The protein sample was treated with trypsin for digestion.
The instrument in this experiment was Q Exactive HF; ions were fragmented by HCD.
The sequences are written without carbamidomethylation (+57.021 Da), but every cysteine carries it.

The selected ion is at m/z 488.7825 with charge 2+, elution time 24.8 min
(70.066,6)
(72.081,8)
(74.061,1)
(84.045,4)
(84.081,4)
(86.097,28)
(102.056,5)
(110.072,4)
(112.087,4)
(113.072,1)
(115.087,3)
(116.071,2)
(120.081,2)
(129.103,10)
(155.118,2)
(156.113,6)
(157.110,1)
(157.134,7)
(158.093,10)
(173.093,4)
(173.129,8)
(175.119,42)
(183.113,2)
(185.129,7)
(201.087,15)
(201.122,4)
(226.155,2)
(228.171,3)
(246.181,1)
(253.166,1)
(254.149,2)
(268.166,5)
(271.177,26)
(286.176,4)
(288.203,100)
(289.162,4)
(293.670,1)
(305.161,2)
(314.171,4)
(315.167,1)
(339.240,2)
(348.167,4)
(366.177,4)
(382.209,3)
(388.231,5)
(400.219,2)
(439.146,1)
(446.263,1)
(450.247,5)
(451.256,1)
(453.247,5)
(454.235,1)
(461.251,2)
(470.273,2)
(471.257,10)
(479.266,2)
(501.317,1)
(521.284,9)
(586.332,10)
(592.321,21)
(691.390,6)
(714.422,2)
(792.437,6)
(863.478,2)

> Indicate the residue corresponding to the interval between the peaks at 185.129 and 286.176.
Measured gap 101.047 versus residue mass 101.048: a match to threonine (T).

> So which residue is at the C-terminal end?
Arginine [R].

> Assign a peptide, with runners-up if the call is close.
LATVAAGAFR
Match probability: 99%

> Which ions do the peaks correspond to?
- imm. V, 72.081
- imm. T, 74.061
- imm. L/I, 86.097
- imm. R-NH3, 112.087
- imm. F, 120.081
- y1-H2O, 157.110
- a2, 157.134
- y1-NH3, 158.093
- y1, 175.119
- b2, 185.129
- b3-H2O, 268.166
- b3, 286.176
- y2-NH3, 305.161
- y4, 450.247
- y5, 521.284
- y6, 592.321
- y7, 691.390
- y8, 792.437
- y9, 863.478

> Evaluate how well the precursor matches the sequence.
Taking 488.7824 as the calculated m/z, the error equals +0.3 ppm.

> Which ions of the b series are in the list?
b2 and b3.

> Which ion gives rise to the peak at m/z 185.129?
m/z 185.129, ion b2, the first 2 residues (LA), charge 1+.

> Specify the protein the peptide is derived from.
Leucine rich alpha-2-glycoprotein 1 (LRG1, A0A452RY42, Ursus americanus), residues 255 to 264; it is shared, with other genes numbering 1.